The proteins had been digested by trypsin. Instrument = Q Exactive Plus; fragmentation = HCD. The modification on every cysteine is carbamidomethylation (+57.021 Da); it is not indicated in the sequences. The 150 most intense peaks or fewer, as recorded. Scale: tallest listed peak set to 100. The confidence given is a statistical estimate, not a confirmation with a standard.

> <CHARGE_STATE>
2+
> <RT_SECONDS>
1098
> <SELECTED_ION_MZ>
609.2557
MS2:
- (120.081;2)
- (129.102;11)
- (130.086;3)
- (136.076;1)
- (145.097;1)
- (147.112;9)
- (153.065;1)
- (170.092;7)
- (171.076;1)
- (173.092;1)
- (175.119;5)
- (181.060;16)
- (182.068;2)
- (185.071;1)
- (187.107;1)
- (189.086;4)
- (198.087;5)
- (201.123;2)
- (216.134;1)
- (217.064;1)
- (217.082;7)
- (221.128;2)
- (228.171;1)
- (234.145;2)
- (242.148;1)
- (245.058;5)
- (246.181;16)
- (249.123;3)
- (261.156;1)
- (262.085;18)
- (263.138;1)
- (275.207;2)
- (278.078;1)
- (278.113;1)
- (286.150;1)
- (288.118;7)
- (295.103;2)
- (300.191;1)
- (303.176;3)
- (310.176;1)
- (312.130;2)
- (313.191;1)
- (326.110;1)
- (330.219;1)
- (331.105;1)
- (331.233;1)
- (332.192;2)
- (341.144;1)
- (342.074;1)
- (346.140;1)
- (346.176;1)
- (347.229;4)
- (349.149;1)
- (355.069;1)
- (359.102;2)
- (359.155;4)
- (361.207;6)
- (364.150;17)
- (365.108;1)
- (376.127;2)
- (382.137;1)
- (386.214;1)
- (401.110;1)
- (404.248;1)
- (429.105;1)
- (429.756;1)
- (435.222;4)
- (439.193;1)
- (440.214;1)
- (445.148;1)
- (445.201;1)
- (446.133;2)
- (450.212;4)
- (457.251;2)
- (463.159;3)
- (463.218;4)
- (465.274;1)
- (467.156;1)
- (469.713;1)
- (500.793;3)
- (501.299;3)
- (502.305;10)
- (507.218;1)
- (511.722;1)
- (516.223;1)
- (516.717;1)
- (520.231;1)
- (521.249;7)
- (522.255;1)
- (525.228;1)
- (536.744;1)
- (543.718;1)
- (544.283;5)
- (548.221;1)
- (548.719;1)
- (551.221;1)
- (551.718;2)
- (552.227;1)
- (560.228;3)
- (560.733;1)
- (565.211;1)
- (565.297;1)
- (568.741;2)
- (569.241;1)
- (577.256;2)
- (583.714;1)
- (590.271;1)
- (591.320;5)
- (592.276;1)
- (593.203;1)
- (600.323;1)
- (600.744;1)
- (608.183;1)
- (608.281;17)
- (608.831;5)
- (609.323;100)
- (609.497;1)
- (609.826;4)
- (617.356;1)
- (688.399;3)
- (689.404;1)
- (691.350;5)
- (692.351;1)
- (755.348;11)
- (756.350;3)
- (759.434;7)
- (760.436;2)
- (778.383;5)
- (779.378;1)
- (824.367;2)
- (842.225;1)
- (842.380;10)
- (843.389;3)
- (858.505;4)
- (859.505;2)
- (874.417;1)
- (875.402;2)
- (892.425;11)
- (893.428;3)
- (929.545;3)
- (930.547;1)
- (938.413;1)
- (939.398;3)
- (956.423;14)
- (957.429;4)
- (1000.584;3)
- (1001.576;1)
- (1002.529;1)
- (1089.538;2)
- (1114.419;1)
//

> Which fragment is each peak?
- y1 +R, 175.12
- y2 +Q, 303.18
- y3 +M(ox), 450.21
- y4 +A, 521.25
- y6 +FS, 755.35
- y7 +S, 842.38
- y8 +N, 956.42
- y9++ +M(ox), 552.23
- b2 +NM(ox), 262.09
- b3 +N, 376.13
- b4 +S, 463.16
- y2-NH3, 286.15
- y3-CH4SO, 386.21
- y4-CH4SO, 457.25
- y5-CH4SO, 544.28
- y5-H2O, 590.27
- y6-CH4SO, 691.35
- y7-CH4SO, 778.38
- y7-H2O, 824.37
- y8-CH4SO, 892.43
- y8-H2O, 938.41
- y8-NH3, 939.40
- y8-H2O++, 469.71
- y9-CH4SO++, 520.23
- y9-NH3++, 543.72
- b2-CH4SO, 198.09
- b2-NH3, 245.06
- b3-CH4SO, 312.13
- b3-NH3, 359.10
- b4-H2O, 445.15
- b4-NH3, 446.13
- b5-NH3, 593.20
- precursor-CH4SO++, 577.26
- precursor-NH3++, 600.74
- NSF internal, 349.15
- F immonium, 120.08
- y4 13C, 522.26
- y6-CH4SO 13C, 692.35
- y6 13C, 756.35
- y7 13C, 843.39
- y8-CH4SO 13C, 893.43
- y8 13C, 957.43

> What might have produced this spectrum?
NM(ox)NSFSAM(ox)QR (prob. 0.99)

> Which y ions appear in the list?
y1, y2, y3, y4, y6, y7, y8 and y9.

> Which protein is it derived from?
Glutamyl-tRNA(Gln) amidotransferase subunit B, chloroplastic/mitochondrial (GATB, A0A176WMY5), residues 324 to 333.